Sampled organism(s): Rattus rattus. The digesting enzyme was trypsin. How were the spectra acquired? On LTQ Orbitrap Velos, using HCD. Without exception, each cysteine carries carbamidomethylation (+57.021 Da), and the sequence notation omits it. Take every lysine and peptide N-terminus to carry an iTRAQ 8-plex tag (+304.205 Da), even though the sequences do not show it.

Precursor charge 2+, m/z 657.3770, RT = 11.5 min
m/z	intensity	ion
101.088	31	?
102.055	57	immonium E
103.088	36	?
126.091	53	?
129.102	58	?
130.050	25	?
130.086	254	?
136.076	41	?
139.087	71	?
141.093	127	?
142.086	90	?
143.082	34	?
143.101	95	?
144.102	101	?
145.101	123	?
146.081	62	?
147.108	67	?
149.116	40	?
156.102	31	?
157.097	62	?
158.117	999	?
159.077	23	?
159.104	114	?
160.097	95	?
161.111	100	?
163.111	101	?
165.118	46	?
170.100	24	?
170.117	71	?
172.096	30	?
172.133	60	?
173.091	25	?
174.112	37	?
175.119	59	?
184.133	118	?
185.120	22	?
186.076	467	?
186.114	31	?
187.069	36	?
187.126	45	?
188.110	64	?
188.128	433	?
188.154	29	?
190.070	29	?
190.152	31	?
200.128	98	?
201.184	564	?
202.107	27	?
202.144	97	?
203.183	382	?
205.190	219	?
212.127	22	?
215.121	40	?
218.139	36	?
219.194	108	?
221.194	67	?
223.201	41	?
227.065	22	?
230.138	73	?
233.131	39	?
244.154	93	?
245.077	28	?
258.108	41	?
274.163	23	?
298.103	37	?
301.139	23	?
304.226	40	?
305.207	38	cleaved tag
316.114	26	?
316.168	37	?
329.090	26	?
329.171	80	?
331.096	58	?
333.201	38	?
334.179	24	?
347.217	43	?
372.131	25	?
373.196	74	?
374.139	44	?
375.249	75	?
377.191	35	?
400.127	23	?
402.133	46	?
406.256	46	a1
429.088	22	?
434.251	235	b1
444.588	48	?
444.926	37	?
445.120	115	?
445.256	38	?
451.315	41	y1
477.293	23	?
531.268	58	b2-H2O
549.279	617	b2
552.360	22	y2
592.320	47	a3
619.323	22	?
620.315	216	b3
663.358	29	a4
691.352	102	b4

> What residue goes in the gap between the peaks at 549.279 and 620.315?
Measured gap 71.036 versus residue mass 71.037: a match to alanine (A).

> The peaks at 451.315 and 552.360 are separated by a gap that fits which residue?
The difference is 101.045, which corresponds to threonine (T), residue mass 101.048.

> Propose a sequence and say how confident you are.
1. EDAAATK [firm, 99%]

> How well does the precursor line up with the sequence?
-4.1 ppm, based on a calculated m/z of 657.3797.